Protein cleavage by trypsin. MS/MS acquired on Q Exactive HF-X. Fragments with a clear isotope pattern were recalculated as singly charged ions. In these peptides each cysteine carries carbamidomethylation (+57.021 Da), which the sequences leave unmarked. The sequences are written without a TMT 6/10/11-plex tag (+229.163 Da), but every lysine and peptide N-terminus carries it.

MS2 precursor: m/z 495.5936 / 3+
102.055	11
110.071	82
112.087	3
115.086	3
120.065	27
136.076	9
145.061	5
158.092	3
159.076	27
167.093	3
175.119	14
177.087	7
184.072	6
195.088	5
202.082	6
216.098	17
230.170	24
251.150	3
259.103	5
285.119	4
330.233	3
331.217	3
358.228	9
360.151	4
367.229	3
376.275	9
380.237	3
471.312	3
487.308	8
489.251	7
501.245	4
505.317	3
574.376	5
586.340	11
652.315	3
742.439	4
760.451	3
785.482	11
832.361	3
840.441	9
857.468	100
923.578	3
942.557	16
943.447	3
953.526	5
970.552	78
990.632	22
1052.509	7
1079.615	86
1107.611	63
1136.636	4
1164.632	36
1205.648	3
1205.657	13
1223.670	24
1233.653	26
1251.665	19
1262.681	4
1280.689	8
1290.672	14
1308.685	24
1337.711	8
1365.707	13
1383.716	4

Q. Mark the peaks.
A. {"120.07": "y1+ +T", "177.09": "y2+ +G", "358.23": "b1+ +Q", "471.31": "b2+ +L", "586.34": "b3+ +D", "742.44": "b4+ +R", "857.47": "b5+ +D", "970.55": "b6+ +L", "1107.61": "b7+ +H", "1164.63": "b8+ +G", "1251.67": "b9+ +S", "1308.69": "b10+ +G", "1365.71": "b11+ +G", "102.06": "y1-H2O+", "159.08": "y2-H2O+", "216.10": "y3-H2O+", "360.15": "y5-H2O+", "840.44": "b5-NH3+", "953.53": "b6-NH3+", "1233.65": "b9-H2O+", "1290.67": "b10-H2O+", "330.23": "a1+", "942.56": "a6+", "1079.62": "a7+", "1136.64": "a8+", "1223.67": "a9+", "1280.69": "a10+", "1337.71": "a11+", "145.06": "int GS", "167.09": "int HG-CO", "184.07": "int GSG-H2O", "195.09": "int HG", "202.08": "int GSG", "251.15": "int LH", "259.10": "int GSGG", "110.07": "immonium H", "112.09": "immonium R-NH3", "230.17": "tag ion"}

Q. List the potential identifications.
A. {"QLDRDLHGSGGT": "confident, 99%"}

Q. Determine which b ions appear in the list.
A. b1, b2, b3, b4, b5, b6, b7, b8, b9, b10 and b11.

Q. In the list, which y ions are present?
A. y1 and y2.

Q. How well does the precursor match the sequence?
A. Against the calculated m/z of 495.5933, the error is +0.5 ppm.

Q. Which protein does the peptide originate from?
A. Bcl-2/adenovirus E1B 19 kDa-interacting protein 2-like protein (BNIPL, Q7Z465), residues 346 to 357.